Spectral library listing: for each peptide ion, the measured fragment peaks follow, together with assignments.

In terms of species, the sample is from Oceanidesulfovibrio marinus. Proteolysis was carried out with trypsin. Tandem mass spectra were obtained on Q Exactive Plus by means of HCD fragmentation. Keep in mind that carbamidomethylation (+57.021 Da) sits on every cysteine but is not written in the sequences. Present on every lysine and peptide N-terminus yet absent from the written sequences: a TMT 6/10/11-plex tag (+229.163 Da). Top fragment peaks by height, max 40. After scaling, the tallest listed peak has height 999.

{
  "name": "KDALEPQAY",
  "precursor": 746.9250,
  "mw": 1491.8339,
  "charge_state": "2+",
  "ions": [[175.119,78],[182.081,109,"y1"],[198.124,72,"int PQ-CO"],[226.118,606,"int PQ"],[230.170,288,"whole tag"],[248.181,61],[297.155,281,"int PQA"],[337.150,76],[351.730,313],[359.212,186],[387.249,95],[443.791,160,"b4(2+)"],[446.243,70],[447.248,100],[461.202,114,"y4-NH3"],[478.229,454,"y4"],[494.315,142],[507.812,83],[508.312,994,"b5(2+)"],[515.257,67],[556.839,334,"b6(2+)"],[560.331,142],[565.352,95],[606.870,352],[617.317,235],[620.368,76],[620.868,999,"b7(2+)"],[631.369,176],[642.388,88],[656.386,500,"b8(2+)"],[674.410,186],[702.455,139,"b2"],[714.362,228],[718.363,197],[737.389,58],[737.913,58,"precursor-H2O(2+)"],[738.416,152,"precursor-NH3(2+)"],[886.575,163,"b4"],[987.624,111,"a5"],[1015.618,637,"b5"]]
}
How sure: firm, 99%

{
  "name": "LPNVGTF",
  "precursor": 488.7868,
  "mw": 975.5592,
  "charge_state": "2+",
  "ions": [[113.071,62],[120.081,539,"immonium F"],[122.336,51],[142.086,48],[159.076,153,"int GT"],[166.053,63],[166.086,565,"y1"],[192.102,84],[212.103,87,"int PN"],[220.657,61],[221.128,49],[230.170,297,"whole tag"],[249.123,138,"y2-H2O"],[260.139,87],[267.134,196,"y2"],[277.678,83],[302.150,44],[304.701,68],[306.144,628,"y3-H2O"],[315.259,115,"a1"],[327.212,56],[343.254,665,"b1"],[376.275,198],[400.983,77],[405.213,49,"y4-H2O"],[418.994,170],[456.778,74],[471.269,101],[473.327,57],[479.781,132,"precursor-H2O(2+)"],[526.354,73,"a3"],[554.349,999,"b3"],[561.355,53],[600.391,54],[625.423,268,"a4"],[653.418,330,"b4"],[710.439,303,"b5"],[783.492,44,"a6"],[793.477,43,"b6-H2O"],[811.485,56,"b6"]]
}
How sure: firm, 98%

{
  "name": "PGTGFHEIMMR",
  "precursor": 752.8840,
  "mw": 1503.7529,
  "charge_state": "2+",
  "ions": [[110.071,126,"immonium H"],[120.081,103,"immonium F"],[147.076,84],[175.118,517,"y1"],[212.103,81],[230.170,999,"whole tag"],[244.129,354],[248.180,271],[310.114,91],[350.730,228],[359.212,139],[376.275,292],[478.244,433,"b7(2+)"],[489.358,131],[520.789,92],[534.786,282,"b8(2+)"],[550.283,241,"y4"],[600.306,159,"b9(2+)"],[603.402,113],[670.816,187],[686.368,109],[689.378,96,"b5"],[700.456,433],[720.417,80],[721.408,101],[730.861,102],[732.052,230],[732.386,263],[743.418,108],[743.867,141],[744.367,219,"precursor-NH3(2+)"],[817.403,98],[871.459,91],[955.484,129,"b7"],[1020.470,83,"y8"],[1275.592,231],[1346.647,106],[1347.623,211],[1349.632,273],[1350.641,345]]
}
How sure: firm, 99%

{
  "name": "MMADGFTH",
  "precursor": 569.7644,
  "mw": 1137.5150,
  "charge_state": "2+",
  "ions": [[110.072,544,"immonium H"],[120.081,179,"immonium F"],[153.066,73],[154.050,69],[155.081,53],[156.077,999,"y1"],[171.077,50],[175.119,282],[230.170,265,"whole tag"],[235.074,55],[239.114,131,"y2-H2O"],[248.180,46],[257.124,207,"y2"],[300.180,56],[314.178,46],[338.197,46],[361.211,81,"b1"],[376.275,255],[383.215,268],[463.307,427],[478.288,48],[492.252,59,"b2"],[536.303,47],[537.303,285],[560.758,45,"precursor-H2O(2+)"],[563.288,48,"b3"],[574.340,97],[592.350,310],[675.387,58],[678.315,198,"b4"],[680.345,585],[720.403,52],[735.336,208,"b5"],[793.429,123],[854.410,126,"a6"],[862.450,57],[880.461,93],[882.403,147,"b6"],[949.482,53],[983.455,80,"b7"]]
}
How sure: firm, 99%

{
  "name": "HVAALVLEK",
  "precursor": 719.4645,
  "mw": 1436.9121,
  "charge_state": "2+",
  "ions": [[173.150,61],[175.119,78],[175.156,105],[176.160,115],[179.860,64],[213.087,121],[230.170,999,"whole tag"],[266.149,73],[339.233,189,"a1"],[367.228,969,"b1"],[376.275,515,"y1"],[438.302,95,"a2"],[466.297,644,"b2"],[505.318,242,"y2"],[537.334,359,"b3"],[580.282,87],[584.807,125],[608.371,357,"b4"],[618.402,430,"y3"],[650.823,69],[664.822,264],[686.903,188],[687.883,60],[708.343,62],[710.462,83,"precursor-H2O(2+)"],[717.471,292,"y4"],[721.455,302,"b5"],[762.884,80],[797.393,198],[820.523,251,"b6"],[830.554,194,"y5"],[901.591,241,"y6"],[933.607,115,"b7"],[972.628,537,"y7"],[1062.654,124,"b8"],[1071.698,377,"y8"],[1148.533,92],[1208.757,137],[1279.796,172],[1280.798,340]]
}
How sure: firm, 99%